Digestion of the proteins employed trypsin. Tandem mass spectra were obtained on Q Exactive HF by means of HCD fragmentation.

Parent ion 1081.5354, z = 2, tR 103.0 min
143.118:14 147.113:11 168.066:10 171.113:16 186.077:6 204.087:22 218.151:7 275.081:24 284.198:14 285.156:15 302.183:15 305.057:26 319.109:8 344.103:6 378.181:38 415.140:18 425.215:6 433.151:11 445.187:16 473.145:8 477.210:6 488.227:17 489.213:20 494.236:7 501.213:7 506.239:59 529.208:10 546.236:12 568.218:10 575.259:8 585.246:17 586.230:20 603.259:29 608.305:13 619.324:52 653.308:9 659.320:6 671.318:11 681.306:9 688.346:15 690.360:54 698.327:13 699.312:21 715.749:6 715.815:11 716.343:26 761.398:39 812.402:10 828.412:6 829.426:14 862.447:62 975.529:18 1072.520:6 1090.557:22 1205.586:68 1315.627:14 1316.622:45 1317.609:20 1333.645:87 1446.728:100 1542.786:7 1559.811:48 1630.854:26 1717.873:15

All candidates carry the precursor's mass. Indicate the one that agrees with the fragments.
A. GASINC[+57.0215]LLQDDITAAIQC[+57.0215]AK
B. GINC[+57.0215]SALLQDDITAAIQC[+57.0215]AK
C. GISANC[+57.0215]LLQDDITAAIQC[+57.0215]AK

B, i.e. GINC[+57.0215]SALLQDDITAAIQC[+57.0215]AK.

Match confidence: 99%
What each peak is: 143.118: a2, 147.113: y1, 171.113: b2, 218.151: y2, 275.081: int NC[+57.0215], 285.156: b3, 319.109: int C[+57.0215]SA, 378.181: y3, 433.151: int NC[+57.0215]SA, 445.187: b4, 488.227: y4-H2O, 489.213: y4-NH3, 506.239: y4, 575.259: a6, 585.246: b6-H2O, 586.230: b6-NH3, 603.259: b6, 619.324: y5, 688.346: a7, 690.360: y6, 698.327: b7-H2O, 699.312: b7-NH3, 716.343: b7, 761.398: y7, 812.402: b8-NH3, 829.426: b8, 862.447: y8, 975.529: y9, 1072.520: b10, 1090.557: y10, 1205.586: y11, 1315.627: y12-H2O, 1316.622: y12-NH3, 1333.645: y12, 1446.728: y13, 1542.786: y14-NH3, 1559.811: y14, 1630.854: y15, 1717.873: y16